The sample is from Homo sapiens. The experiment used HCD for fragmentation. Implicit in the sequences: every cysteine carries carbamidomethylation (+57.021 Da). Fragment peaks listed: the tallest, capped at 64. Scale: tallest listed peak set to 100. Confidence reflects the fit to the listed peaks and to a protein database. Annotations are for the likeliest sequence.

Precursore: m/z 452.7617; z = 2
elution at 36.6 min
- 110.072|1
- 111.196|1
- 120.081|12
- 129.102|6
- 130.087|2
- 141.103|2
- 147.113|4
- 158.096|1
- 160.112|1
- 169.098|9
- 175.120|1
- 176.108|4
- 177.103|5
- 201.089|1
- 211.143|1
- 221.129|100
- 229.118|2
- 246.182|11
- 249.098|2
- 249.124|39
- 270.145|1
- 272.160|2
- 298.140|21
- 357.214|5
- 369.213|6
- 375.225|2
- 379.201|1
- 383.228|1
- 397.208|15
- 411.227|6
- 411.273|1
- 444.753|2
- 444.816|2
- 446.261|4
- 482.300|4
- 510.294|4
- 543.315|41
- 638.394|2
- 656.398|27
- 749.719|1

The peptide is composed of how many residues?
The peptide is 8 residues long.

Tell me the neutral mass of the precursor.
Neutral mass = 2 × (m/z − 1.00728) = 903.509 Da.

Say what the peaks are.
147.11: y1
246.18: y2
375.23: y3
446.26: y4
543.32: y5
272.16: y5²⁺
656.40: y6
249.12: b2
129.10: y1-H2O
130.09: y1-NH3
357.21: y3-H2O
638.39: y6-H2O
221.13: a2
141.10: internal PA-CO
169.10: internal PA
201.09: internal AE
211.14: internal LP
229.12: internal EV
298.14: internal PAE
397.21: internal PAEV
411.23: internal LPAE
120.08: imm(F)

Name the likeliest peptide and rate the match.
TFLPAEVK (confidence 99%)

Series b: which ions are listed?
b2.

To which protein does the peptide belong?
Interferon-induced helicase C domain-containing protein 1 (IFIH1, Q9BYX4), residues 36 to 43.

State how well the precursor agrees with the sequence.
Calculation gives m/z 452.7606, hence an error of +2.5 ppm.

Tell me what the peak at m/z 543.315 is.
Identity of m/z 543.315: y5 - the last 5 residues (PAEVK), charge 1+.